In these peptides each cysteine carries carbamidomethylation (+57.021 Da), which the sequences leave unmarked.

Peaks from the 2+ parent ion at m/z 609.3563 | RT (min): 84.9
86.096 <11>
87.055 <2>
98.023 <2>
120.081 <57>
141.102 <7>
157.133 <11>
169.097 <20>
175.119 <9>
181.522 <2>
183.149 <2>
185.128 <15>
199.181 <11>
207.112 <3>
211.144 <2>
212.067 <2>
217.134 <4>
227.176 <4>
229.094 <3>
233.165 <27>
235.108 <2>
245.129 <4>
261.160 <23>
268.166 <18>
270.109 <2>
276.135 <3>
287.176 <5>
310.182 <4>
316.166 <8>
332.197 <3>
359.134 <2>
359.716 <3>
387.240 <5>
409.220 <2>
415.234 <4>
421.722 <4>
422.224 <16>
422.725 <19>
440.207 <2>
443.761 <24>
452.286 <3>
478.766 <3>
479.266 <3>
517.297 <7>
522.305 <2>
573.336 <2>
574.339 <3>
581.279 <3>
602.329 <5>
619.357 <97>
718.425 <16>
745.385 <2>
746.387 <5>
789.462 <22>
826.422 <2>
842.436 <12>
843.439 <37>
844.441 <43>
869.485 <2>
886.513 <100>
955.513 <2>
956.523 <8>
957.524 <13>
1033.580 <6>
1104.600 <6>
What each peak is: 86.096 [L/I immonium]; 120.081 [F immonium]; 141.102 [int. PA-CO]; 157.133 [a2]; 169.097 [int. PA]; 175.119 [y1]; 183.149 [int. PI-CO]; 185.128 [b2]; 207.112 [int. YA-CO]; 211.144 [int. PI]; 217.134 [int. FP-CO]; 235.108 [int. YA]; 245.129 [int. FP]; 268.166 [int. PAV]; 310.182 [y5++]; 316.166 [int. AFP]; 332.197 [b3]; 359.716 [y6++]; 409.220 [y3]; 415.234 [int. FPAV]; 443.761 [y8++]; 517.297 [y9++]; 522.305 [y4]; 602.329 [y5-NH3]; 619.357 [y5]; 718.425 [y6]; 789.462 [y7]; 869.485 [y8-NH3]; 886.513 [y8]; 1033.580 [y9]
Possible identities: {"LAFPAVPIYAR": "99%"}
Chemical formula: C60H92N14O13
Calculated mass: 1216.6968 Da
Share of listed intensity explained: 63%
Bonds covered: 8 of 10
Precursor neutral mass: 1216.698 Da

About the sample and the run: Taxon: Lathyrus oleraceus. Conditions of this sample: material: chloroplast membrane fraction; extract: sucrose gradient membrane fraction, in-gel tryptic digest. Protease used: trypsin. The mass spectrometer was Orbitrap Eclipse.